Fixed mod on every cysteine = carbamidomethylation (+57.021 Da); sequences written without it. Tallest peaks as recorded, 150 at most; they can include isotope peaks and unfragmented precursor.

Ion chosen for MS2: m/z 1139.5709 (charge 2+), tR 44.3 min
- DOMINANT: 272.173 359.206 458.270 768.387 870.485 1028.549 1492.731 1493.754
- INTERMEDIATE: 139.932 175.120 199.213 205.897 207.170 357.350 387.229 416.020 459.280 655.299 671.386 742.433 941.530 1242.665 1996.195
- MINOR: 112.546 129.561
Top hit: VEDN(+0.98)TLISYDVSAGAAGGVVSPR - 80%; VEDNTLISYDVSAGAAGGVVSPR via the M+1 peak - 20%
Either deamidation, or the instrument picked a heavier isotope.
From protein: StAR-related lipid transfer protein 3 (STARD3, Q14849)
Position in protein: 323-345
Ion assignments for the first candidate: y1 175.120 | y2 272.173 | y3 359.206 | y4 458.270 | b6-H2O 655.299 | y7 671.386 | y8 742.433 | b7-H2O 768.387 | y10 870.485 | y11 941.530 | y12 1028.549 | y14 1242.665 | y16 1492.731

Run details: Material from Homo sapiens was analysed. The sample was digested using trypsin. Ion dissociation was performed by HCD.